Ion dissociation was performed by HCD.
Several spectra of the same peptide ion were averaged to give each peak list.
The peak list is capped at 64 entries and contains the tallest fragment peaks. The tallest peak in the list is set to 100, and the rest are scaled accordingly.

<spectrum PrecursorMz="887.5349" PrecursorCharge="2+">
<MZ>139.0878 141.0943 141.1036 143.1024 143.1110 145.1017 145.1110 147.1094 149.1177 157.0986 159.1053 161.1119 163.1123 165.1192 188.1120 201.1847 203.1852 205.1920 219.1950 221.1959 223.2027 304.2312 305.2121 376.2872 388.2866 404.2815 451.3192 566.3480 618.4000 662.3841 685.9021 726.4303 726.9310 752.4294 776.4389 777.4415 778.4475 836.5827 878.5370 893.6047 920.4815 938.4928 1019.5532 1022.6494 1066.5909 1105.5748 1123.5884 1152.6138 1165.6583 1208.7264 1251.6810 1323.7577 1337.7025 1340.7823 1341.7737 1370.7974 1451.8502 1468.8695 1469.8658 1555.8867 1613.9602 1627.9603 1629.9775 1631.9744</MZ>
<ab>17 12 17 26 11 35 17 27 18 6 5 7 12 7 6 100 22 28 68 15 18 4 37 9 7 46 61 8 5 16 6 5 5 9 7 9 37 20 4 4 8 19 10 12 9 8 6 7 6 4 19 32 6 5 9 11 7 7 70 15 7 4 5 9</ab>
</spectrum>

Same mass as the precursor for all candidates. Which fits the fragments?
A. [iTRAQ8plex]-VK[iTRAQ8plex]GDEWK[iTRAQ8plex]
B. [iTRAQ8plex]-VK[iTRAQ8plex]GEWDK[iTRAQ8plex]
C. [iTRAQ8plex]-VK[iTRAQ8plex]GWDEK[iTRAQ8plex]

Choice B ([iTRAQ8plex]-VK[iTRAQ8plex]GEWDK[iTRAQ8plex]).

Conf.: very high
Marked peaks:
- intact tag, 305.2121
- a1, 376.2872
- b1, 404.2815
- y1, 451.3192
- y2, 566.3480
- b6++, 662.3841
- y6++, 685.9021
- y3, 752.4294
- b2, 836.5827
- precursor-H2O++, 878.5370
- b3, 893.6047
- y5-H2O, 920.4815
- y5, 938.4928
- b4, 1022.6494
- b5, 1208.7264
- b6, 1323.7577
- y6, 1370.7974